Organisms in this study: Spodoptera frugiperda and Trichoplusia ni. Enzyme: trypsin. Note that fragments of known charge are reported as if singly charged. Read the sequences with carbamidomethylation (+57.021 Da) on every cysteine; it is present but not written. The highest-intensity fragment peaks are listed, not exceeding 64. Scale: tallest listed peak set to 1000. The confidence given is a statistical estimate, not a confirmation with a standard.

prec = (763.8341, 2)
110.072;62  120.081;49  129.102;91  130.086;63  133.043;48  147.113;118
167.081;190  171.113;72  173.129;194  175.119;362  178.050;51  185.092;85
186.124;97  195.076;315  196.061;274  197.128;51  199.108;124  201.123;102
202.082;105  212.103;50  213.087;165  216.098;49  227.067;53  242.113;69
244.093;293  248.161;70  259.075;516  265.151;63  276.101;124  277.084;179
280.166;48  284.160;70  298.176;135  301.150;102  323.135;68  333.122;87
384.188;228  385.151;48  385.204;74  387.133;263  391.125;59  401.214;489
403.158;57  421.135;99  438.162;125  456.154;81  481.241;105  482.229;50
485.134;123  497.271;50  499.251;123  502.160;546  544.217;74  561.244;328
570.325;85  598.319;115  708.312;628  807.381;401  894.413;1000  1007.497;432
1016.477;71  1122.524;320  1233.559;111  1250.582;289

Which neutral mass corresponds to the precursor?
Taking the proton mass 1.00728 off the m/z and then multiplying by 2 gives 1525.654 Da.

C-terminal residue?
Residue: arginine (R).

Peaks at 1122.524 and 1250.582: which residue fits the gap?
Observed difference: 128.058. Matching residue: glutamine (Q). Residue mass: 128.059.

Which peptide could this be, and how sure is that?
EM(+15.99)QDLSVFCPER
ID confidence: almost certain

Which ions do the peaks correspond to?
120.081,F immonium
133.043,C(cam) immonium
173.129,internal LS-CO
175.119,y1
201.123,internal LS
213.087,b2-CH4SO
216.098,internal QD-CO
244.093,internal QD
259.075,b2-H2O
276.101,internal M(+15.99)Q
277.084,b2
384.188,y3-NH3
387.133,b3-H2O
391.125,internal M(+15.99)QD
401.214,y3
502.160,b4-H2O
544.217,y4-NH3
561.244,y4
708.312,y5
807.381,y6
894.413,y7
1007.497,y8
1122.524,y9
1233.559,y10-NH3
1250.582,y10

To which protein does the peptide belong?
PAT complex subunit CCDC47 (SFRICE_004838, A0A2H1W0Q5, Spodoptera frugiperda), residues 268 to 279; it is shared, with other genes numbering 2.

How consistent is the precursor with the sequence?
With a calculated m/z of 763.8343, the error comes to -0.3 ppm.

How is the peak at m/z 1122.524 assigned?
m/z 1122.524, ion y9, the last 9 residues (DLSVFCPER), charge 1+.

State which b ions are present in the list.
b2.